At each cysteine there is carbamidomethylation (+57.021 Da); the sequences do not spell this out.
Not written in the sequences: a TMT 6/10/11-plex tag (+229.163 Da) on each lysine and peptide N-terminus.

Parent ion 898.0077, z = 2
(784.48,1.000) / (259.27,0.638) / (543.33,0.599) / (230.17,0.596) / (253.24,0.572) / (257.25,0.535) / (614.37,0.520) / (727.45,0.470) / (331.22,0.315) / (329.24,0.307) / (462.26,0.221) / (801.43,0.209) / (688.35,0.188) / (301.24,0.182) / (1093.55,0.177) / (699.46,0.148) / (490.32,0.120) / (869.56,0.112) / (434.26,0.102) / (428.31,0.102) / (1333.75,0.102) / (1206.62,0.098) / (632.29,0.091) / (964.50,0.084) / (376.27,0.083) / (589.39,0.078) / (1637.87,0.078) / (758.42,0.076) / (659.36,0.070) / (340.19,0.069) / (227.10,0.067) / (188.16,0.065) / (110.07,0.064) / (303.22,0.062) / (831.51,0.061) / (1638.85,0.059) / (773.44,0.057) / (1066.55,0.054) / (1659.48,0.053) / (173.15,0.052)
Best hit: TMPELYEIVNK - 90%; alternatively TMPELYELVNK - 5%
Modified residues: only the fixed ones | Theoretical neutral mass: 1794.0003 Da | Error: +0.3 ppm | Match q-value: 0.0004
Annotated peaks (first sequence): 376.27 is y1, 490.32 is y2, 589.39 is y3, 831.51 is y5, 1333.75 is y9, 331.22 is b1, 462.26 is b2, 688.35 is b4, 801.43 is b5, 964.50 is b6, 1093.55 is b7, 1206.62 is b8, 303.22 is a1, 434.26 is a2, 340.19 is internal-PEL, 632.29 is internal-PELYE, 230.17 is intact tag

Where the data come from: The sample originates from Mytilus galloprovincialis. Conditions of this sample: run type: fraction series; material: gills; mixed conditions: control, solvent control (acetone) and TDCPP 10 µg/L at 7 and 28 days; extract: high pH reversed-phase peptide fraction; fraction: fraction 5. The digest was prepared with trypsin. The peptides were measured on LTQ Orbitrap Elite.